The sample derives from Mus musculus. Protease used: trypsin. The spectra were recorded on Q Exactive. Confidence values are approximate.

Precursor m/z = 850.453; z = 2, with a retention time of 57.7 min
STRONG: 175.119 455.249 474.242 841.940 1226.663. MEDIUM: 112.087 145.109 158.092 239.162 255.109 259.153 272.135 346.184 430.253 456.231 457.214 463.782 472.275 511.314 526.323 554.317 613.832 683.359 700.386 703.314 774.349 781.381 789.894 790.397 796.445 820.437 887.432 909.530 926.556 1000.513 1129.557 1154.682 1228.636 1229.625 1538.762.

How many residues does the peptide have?
It has 14 residues.

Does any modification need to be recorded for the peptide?
Yes, the peptide carries an iTRAQ 4-plex tag on the N-terminus.

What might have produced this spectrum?
- [iTRAQ4plex]-NGRVEIIANDQGNR: firm

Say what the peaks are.
| m/z | ion |
|---|---|
| 175.12 | y1 |
| 346.18 | y3 |
| 474.24 | y4 |
| 703.31 | y6 |
| 774.35 | y7 |
| 887.43 | y8 |
| 1000.51 | y9 |
| 1129.56 | y10 |
| 1228.64 | y11 |
| 259.15 | b1 |
| 472.28 | b3 |
| 700.39 | b5 |
| 926.56 | b7 |
| 463.78 | b7^2+ |
| 1226.66 | b10 |
| 613.83 | b10^2+ |
| 158.09 | y1-NH3 |
| 272.14 | y2-NH3 |
| 456.23 | y4-H2O |
| 457.21 | y4-NH3 |
| 455.25 | b3-NH3 |
| 554.32 | b4-NH3 |
| 683.36 | b5-NH3 |
| 796.45 | b6-NH3 |
| 909.53 | b7-NH3 |
| 841.94 | precursor-NH3^2+ |
| 112.09 | imm R-NH3 |
| 145.11 | intact tag |